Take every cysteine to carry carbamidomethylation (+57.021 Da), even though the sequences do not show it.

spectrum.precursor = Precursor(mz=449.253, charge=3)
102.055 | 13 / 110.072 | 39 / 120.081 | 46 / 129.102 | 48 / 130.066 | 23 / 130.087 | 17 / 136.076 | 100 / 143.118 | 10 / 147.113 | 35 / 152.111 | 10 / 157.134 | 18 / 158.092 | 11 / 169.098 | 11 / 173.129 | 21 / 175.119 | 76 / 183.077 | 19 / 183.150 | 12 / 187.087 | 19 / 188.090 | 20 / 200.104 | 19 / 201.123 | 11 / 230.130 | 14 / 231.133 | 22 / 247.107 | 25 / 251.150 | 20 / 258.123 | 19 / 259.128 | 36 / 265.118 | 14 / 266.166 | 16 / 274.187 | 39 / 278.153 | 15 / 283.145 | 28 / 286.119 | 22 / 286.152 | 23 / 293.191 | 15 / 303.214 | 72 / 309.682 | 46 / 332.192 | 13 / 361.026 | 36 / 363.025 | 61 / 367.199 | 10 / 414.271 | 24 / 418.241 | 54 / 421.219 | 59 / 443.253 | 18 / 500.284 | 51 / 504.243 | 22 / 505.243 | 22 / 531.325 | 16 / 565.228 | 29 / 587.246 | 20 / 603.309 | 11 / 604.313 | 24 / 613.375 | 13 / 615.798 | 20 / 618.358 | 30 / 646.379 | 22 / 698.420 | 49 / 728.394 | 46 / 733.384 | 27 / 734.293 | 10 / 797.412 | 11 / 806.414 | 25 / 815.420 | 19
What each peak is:
m/z 175.12: y1 +R
m/z 303.21: y2 +K
m/z 152.11: y2 2+
m/z 418.24: y3 +D
m/z 531.33: y4 +L
m/z 266.17: y4 2+
m/z 618.36: y5 +S
m/z 309.68: y5 2+
m/z 733.38: y6 +D
m/z 367.20: y6 2+
m/z 500.28: b4
m/z 728.39: b6 +LD
m/z 815.42: b7 +S
m/z 158.09: y1-NH3
m/z 797.41: b7-H2O
m/z 443.25: precursor-H2O 3+
m/z 102.06: Imm-E
Top hit: LRETLDSLDKR 99%
Modifications: none; Calculated mass: 1344.7361 Da; Explained intensity: 30%; Bonds covered: 7 of 10; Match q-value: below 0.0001; Protein match: Uncharacterized protein (Esi_0000_0020, D8LAT7); Species: Ectocarpus siliculosus; Residues whose order the peaks leave open: L1-T4

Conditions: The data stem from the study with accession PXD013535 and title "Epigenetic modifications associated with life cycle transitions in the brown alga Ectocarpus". The sample was sourced from Ectocarpus siliculosus. Recorded for this sample: strain: Ec32; material: histones from isolated nuclei; extract: acid-extracted histones, SDS-PAGE gel band, protease digest. Proteolytic enzyme: trypsin. The fragmentation method was HCD, and the measurements were made on Q Exactive HF-X.